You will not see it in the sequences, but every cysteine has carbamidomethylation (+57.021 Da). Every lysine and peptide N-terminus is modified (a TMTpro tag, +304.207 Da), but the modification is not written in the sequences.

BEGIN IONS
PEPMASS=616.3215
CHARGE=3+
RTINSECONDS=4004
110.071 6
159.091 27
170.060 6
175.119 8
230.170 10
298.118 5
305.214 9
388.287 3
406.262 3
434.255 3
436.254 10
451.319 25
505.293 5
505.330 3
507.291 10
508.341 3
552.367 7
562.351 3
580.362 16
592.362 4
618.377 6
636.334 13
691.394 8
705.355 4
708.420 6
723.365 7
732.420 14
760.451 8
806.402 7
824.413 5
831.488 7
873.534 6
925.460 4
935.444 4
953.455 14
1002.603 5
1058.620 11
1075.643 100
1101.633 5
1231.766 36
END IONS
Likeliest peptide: MAESTEWQEK
Match confidence: 0.99
Other candidates: none found
Modifications: only the fixed ones
Precursor error: -0.1 ppm
Intensity explained: 39%
Organism: Mus musculus
Precursor neutral mass: 1845.943 Da
Fragment ions:
451.319	y1 +K
580.362	y2 +E
708.420	y3 +Q
436.254	b1 +M
507.291	b2 +A
636.334	b3 +E
723.365	b4 +S
824.413	b5 +T
953.455	b6 +E
562.351	y2-18
691.394	y3-17
705.355	b4-18
806.402	b5-18
935.444	b6-18
925.460	a6
159.091	imm(W)
305.214	intact tag
Likely interfering peptide: EALNVINTHTK [z=3] - b2 505.293, y2 552.367, b3 618.377, b4 732.420, b5 831.488, b7 1058.620

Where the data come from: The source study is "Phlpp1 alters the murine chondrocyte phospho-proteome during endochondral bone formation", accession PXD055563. This sample is of Mus musculus origin. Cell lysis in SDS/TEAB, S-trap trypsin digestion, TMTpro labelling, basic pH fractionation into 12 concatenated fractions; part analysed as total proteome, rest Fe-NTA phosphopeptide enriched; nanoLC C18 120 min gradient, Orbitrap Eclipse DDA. Cleaved with trypsin.